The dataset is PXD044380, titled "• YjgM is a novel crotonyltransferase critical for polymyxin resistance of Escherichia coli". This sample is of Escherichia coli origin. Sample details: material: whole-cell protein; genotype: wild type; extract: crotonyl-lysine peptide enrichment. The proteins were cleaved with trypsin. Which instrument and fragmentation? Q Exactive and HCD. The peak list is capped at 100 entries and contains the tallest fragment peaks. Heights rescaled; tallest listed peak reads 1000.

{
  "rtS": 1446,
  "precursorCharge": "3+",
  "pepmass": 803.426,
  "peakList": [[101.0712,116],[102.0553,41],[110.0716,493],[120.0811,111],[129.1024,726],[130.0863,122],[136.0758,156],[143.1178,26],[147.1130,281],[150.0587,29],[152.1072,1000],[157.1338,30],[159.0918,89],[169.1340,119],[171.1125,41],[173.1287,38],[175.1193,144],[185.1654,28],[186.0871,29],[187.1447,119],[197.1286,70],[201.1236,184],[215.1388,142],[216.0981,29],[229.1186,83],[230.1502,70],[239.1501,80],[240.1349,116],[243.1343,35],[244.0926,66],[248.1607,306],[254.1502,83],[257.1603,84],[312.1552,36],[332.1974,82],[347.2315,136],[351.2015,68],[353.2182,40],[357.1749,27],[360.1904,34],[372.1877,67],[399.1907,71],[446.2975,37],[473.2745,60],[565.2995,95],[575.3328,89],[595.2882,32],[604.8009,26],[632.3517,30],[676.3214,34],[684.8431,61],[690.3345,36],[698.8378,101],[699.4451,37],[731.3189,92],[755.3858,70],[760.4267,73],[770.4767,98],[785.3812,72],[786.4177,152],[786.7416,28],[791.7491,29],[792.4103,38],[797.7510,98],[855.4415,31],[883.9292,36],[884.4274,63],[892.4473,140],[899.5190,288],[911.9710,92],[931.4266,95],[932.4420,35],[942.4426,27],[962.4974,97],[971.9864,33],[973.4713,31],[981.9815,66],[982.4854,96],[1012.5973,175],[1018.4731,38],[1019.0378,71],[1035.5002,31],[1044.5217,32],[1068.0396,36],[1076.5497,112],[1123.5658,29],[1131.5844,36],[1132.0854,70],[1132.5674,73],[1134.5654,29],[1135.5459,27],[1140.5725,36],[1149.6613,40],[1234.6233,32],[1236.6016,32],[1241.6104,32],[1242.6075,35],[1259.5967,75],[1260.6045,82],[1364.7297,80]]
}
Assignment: KQDLTSEEITNHIEAGK[Crotonyl]VVTK - very high, 99%
Elemental formula: C104H174N28O37
Monoisotopic mass: 2407.2595 Da
Bonds covered: 18 of 20
Observed mass: 2407.256 Da
Order not shown by the fragments: S6-E8
Ions assigned: 101.0712 immonium Q | 102.0553 immonium E | 110.0716 immonium H | 120.0811 b2-H2O^2 | 129.1024 y1-H2O | 130.0863 y1-NH3 | 147.1130 y1 | 173.1287 int. VT-CO | 201.1236 int. VT | 215.1388 y4-NH3^2 | 216.0981 int. TN | 229.1186 int. DL | 230.1502 y2-H2O | 239.1501 b2-H2O | 240.1349 b2-NH3 | 243.1343 int. EI | 244.0926 int. QD | 248.1607 y2 | 254.1502 int. GK[Crotonyl] | 257.1603 b2 | 347.2315 y3 | 353.2182 int. GK[Crotonyl]V | 357.1749 int. QDL | 372.1877 b3 | 446.2975 y4 | 575.3328 y10^2 | 632.3517 y11^2 | 690.3345 b12-NH3^2 | 698.8378 b12^2 | 699.4451 y6 | 755.3858 b13^2 | 770.4767 y7 | 785.3812 b7-NH3 | 797.7510 p-NH3^3 | 883.9292 b16^2 | 884.4274 b16^2 isotope | 899.5190 y8 | 911.9710 y16^2 | 931.4266 b8 | 962.4974 y17^2 | 973.4713 b17-NH3^2 | 981.9815 b17^2 | 982.4854 b17^2 isotope | 1012.5973 y9 | 1019.0378 y18^2 | 1044.5217 b9 | 1068.0396 y19-NH3^2 | 1076.5497 y19^2 | 1131.5844 b20^2 | 1132.0854 y20-NH3^2 | 1140.5725 y20^2 | 1149.6613 y10 | 1241.6104 b11-H2O | 1242.6075 b11-NH3 | 1259.5967 b11 | 1260.6045 b11 isotope | 1364.7297 y12